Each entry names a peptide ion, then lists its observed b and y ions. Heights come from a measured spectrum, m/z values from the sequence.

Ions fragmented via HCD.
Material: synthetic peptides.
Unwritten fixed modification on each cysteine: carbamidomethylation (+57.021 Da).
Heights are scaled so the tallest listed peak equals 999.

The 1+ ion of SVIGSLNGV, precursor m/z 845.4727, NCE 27
187.108	184	b2
289.151	270	y3
300.192	120	b3
357.213	157	b4
402.235	116	y4
444.245	301	b5
489.267	178	y5
546.288	401	y6
557.329	245	b6
659.372	999	y7
671.372	429	b7
728.394	238	b8

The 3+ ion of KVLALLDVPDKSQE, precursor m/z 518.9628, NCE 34
148.060	161	y1
228.171	22	b2
246.127	1	y4(2+)
276.119	21	y2
319.734	17	b6(2+)
341.255	91	b3
352.167	999	y6(2+)
363.151	23	y3
377.247	16	b7(2+)
401.701	25	y7(2+)
412.292	108	b4
459.214	11	y8(2+)
491.246	91	y4
525.376	339	b5
606.273	124	y5
638.460	97	b6
703.326	759	y6
753.487	597	b7
802.394	24	y7
852.555	51	b8
917.421	18	y8
1030.505	1	y9

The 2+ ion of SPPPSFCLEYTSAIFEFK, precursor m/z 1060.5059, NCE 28
147.113	44	y1
185.092	195	b2
282.145	80	b3
294.181	100	y2
423.224	16	y3
570.292	85	y4
613.298	18	b6
683.376	27	y5
773.329	14	b7
841.445	39	y7
919.937	41	y15(2+)
942.493	20	y8
968.464	999	y16(2+)
1015.455	13	b9
1016.990	224	y17(2+)
1105.556	41	y9
1234.599	36	y10
1437.635	13	b13
1507.714	36	y12
1935.920	35	y16

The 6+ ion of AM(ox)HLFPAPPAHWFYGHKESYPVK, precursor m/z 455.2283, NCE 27
147.113	456	y1
172.121	208	y3(2+)
235.115	34	b4(2+)
246.181	185	y2
308.649	203	b5(2+)
343.234	585	y3
356.139	445	b3
357.176	240	b6(2+)
392.694	124	b7(2+)
403.208	178	y10(3+)
425.737	110	y7(2+)
441.221	236	b8(2+)
469.223	578	b4
494.267	78	y8(2+)
514.258	48	y12(3+)
522.777	71	y9(2+)
559.944	193	y13(3+)
593.329	51	y5
604.309	151	y10(2+)
615.974	524	y15(3+)
616.291	923	b5
648.325	999	y16(3+)
672.004	57	y17(3+)
677.843	193	y11(2+)
722.372	137	y6
770.883	155	y12(2+)
850.467	92	y7
874.931	58	y14(2+)
923.457	141	y15(2+)

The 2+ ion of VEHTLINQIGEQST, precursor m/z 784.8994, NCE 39
120.066	493	y1
207.098	280	y2
229.118	60	b2
335.156	101	y3
366.177	827	b3
404.222	132	b7(2+)
467.225	999	b4
521.220	10	y5
524.793	8	b9(2+)
553.304	53	b10(2+)
580.309	783	b5
634.304	13	y6
693.393	465	b6
807.436	236	b7
876.406	7	y8
935.495	313	b8
1048.579	43	b9
1105.600	28	b10
1234.643	15	b11

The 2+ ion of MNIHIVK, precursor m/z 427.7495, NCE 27
147.113	427	y1
246.091	580	b2
246.181	206	y2
248.666	14	y4(2+)
305.163	21	b5(2+)
305.208	53	y5(2+)
359.175	49	b3
359.265	215	y3
362.229	204	y6(2+)
496.234	274	b4
496.324	519	y4
609.318	246	b5
609.408	597	y5
708.386	173	b6
723.451	999	y6

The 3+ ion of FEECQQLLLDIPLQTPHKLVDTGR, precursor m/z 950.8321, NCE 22
175.119	14	y1
277.118	217	b2
333.188	207	y3
406.161	150	b3
448.215	28	y4
463.264	23	y8(2+)
511.791	86	y9(2+)
562.315	110	y10(2+)
566.192	117	b4
626.344	39	y11(2+)
660.367	30	y6
682.886	27	y12(2+)
694.250	136	b5
731.412	923	y13(2+)
787.954	486	y14(2+)
788.462	320	y7
822.309	206	b6
845.468	720	y15(2+)
902.010	889	y16(2+)
935.393	307	b7
958.552	999	y17(2+)
1015.094	548	y18(2+)
1022.574	53	y9
1048.477	222	b8
1079.123	338	y19(2+)
1143.152	131	y20(2+)
1161.561	113	b9
1223.168	136	y21(2+)
1251.680	19	y11
1259.654	55	b21(2+)
1276.588	93	b10
1287.689	114	y22(2+)
1389.672	78	b11
1461.817	36	y13

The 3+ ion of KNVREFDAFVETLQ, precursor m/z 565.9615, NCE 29
147.076	999	y1
260.160	127	y2
342.214	2	b3
361.208	11	y3
445.230	9	b7(2+)
480.749	30	b8(2+)
490.251	4	y4
498.315	5	b4
554.283	205	b9(2+)
589.319	2	y5
603.817	238	b10(2+)
627.357	5	b5
668.338	210	b11(2+)
718.862	201	b12(2+)
774.426	7	b6
775.404	46	b13(2+)
889.453	20	b7
960.490	23	b8
1107.558	45	b9
1206.627	14	b10
1335.669	3	b11